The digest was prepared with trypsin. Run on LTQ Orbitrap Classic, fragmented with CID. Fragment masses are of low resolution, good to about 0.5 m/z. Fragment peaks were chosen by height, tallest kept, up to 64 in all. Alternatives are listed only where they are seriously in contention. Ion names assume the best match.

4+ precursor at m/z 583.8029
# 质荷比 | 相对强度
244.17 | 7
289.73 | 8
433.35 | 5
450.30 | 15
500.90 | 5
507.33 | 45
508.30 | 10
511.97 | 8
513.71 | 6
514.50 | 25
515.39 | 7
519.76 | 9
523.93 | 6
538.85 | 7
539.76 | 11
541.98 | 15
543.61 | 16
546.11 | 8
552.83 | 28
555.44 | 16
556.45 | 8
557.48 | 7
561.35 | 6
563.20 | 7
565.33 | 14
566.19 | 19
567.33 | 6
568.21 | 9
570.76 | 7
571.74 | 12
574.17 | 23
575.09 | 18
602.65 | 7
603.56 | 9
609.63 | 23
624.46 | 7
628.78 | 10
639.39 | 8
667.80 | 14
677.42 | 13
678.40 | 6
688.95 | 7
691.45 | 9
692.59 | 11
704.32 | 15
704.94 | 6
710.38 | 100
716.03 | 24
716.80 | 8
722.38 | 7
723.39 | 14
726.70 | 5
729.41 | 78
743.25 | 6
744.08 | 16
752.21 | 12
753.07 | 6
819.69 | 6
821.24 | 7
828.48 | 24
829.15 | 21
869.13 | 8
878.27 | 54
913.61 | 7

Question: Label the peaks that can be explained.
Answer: b3-H2O = 244.17, y4-NH3 = 433.35, y4 = 450.30, y5 = 507.33, y5 isotope = 508.30, b17(3+) = 552.83, b19(3+) = 609.63, y7 = 677.42, y7 isotope = 678.40, y15(2+) = 692.59, y22(3+) = 710.38, y23(3+) = 729.41, b17(2+) = 828.48, b18(2+) = 878.27, b19(2+) = 913.61

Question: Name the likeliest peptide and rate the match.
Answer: FGGAEVFIKPASHGTGVVAGGAM[Oxidation]R (confidence 99%)

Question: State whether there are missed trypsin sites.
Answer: It has none.

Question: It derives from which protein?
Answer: Small ribosomal subunit protein uS5 (rpsE, Q8A493), residues 94 to 117.

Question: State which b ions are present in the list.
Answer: b17, b18 and b19.